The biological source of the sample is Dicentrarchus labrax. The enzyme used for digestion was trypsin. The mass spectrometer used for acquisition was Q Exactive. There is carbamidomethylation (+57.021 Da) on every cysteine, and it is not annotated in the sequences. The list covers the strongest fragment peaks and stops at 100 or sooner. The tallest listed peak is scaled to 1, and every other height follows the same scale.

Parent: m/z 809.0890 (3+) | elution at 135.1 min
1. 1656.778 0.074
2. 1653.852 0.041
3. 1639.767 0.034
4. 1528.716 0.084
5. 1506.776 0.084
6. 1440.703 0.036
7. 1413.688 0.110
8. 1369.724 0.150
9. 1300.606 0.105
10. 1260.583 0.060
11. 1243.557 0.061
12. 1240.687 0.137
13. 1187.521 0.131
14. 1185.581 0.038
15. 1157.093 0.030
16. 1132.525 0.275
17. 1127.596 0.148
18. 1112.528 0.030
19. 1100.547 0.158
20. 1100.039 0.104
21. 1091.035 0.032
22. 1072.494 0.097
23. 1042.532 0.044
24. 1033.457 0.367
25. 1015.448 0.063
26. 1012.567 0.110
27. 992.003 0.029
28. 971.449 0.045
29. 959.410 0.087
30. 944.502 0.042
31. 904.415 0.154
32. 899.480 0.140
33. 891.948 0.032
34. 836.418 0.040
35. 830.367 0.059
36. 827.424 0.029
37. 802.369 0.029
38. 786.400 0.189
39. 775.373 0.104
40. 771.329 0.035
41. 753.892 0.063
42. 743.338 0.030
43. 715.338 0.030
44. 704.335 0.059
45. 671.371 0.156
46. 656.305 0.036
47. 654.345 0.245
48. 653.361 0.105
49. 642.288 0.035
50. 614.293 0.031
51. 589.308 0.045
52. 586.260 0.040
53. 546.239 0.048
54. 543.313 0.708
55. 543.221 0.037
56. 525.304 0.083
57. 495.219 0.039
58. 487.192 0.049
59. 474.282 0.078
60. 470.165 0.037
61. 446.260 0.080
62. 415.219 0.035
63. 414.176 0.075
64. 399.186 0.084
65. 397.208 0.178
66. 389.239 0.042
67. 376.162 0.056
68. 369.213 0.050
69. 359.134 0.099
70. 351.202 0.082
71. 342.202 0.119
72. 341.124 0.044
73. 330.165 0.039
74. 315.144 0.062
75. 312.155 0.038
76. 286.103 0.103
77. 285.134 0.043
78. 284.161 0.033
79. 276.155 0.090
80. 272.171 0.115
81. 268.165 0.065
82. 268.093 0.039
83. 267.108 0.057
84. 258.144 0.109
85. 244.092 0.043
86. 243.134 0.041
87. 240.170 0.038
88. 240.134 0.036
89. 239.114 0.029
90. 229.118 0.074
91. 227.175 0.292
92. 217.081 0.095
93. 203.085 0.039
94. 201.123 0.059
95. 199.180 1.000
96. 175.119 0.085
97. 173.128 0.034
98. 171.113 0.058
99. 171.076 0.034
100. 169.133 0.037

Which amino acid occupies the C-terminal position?
Lysine, i.e. K.

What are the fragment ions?
171.113 -> internal-GL, 173.128 -> internal-SI-CO, 199.180 -> a2, 201.123 -> internal-SI, 217.081 -> internal-DT, 227.175 -> b2, 229.118 -> internal-LD, 239.114 -> internal-HE-CO, 243.134 -> internal-IE, 244.092 -> internal-DQ, 258.144 -> y2-H2O, 267.108 -> internal-HE, 268.165 -> internal-PGL, 276.155 -> y2, 285.134 -> internal-FH, 312.155 -> internal-LDT-H2O, 330.165 -> internal-LDT, 342.202 -> b3, 389.239 -> y3, 397.208 -> internal-PGLE, 414.176 -> internal-EFH, 446.260 -> y4, 495.219 -> internal-HELD, 525.304 -> y5-H2O, 543.221 -> internal-EFHE, 543.313 -> y5, 653.361 -> y6-H2O, 654.345 -> y6-NH3, 671.371 -> y6, 753.892 -> y13(2+), 786.400 -> y7, 827.424 -> y14(2+), 891.948 -> y15(2+), 899.480 -> y8, 992.003 -> y17(2+), 1012.567 -> y9, 1042.532 -> y18(2+), 1091.035 -> y19-H2O(2+), 1100.039 -> y19(2+), 1100.547 -> y19(2+)+i, 1127.596 -> y10, 1185.581 -> b10, 1240.687 -> y11, 1369.724 -> y12, 1413.688 -> b12, 1506.776 -> y13, 1653.852 -> y14

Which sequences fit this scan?
- LLDTSIEFHELDLLDQPGLEK | 0.99